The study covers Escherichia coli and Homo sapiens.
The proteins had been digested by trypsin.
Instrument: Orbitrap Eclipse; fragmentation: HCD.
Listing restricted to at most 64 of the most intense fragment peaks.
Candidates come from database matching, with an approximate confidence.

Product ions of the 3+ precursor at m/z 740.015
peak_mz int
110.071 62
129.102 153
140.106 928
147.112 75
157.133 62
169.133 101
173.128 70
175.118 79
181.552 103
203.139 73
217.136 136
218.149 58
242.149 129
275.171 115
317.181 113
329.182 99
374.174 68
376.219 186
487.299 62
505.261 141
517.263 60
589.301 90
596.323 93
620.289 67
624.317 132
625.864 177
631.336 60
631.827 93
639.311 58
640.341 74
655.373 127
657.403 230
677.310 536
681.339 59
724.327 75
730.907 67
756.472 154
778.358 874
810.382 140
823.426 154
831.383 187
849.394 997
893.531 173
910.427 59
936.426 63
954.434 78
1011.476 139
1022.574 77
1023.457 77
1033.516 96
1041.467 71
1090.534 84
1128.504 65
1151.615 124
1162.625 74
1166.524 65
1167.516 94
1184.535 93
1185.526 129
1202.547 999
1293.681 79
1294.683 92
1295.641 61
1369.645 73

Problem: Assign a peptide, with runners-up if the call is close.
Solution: LMELHGEGSSSGK(+56.03)ATGDETGAK (prob. 0.90)

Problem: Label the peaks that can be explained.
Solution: 110.071 (imm(H)), 129.102 (y1-H2O), 147.112 (y1), 217.136 (a2), 218.149 (y2), 242.149 (GK(+56.03) internal), 275.171 (y3), 329.182 (SGK(+56.03) internal), 374.174 (b3), 376.219 (y4), 505.261 (y5), 517.263 (y10++), 596.323 (a5), 620.289 (y6), 624.317 (b5), 677.310 (y7), 681.339 (b6), 778.358 (y8), 810.382 (b7), 831.383 (y9-H2O), 849.394 (y9), 936.426 (b9-H2O), 954.434 (b9), 1023.457 (b10-H2O), 1033.516 (y10), 1041.467 (b10), 1090.534 (y11), 1128.504 (b11), 1167.516 (b12-H2O), 1185.526 (b12), 1369.645 (b13)

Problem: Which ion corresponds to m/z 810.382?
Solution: The peak at m/z 810.382 is assigned to b7, which represents the first 7 residues (LMELHGE), charge 1+.

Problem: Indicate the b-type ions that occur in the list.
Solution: b3, b5, b6, b7, b9, b10, b11, b12 and b13.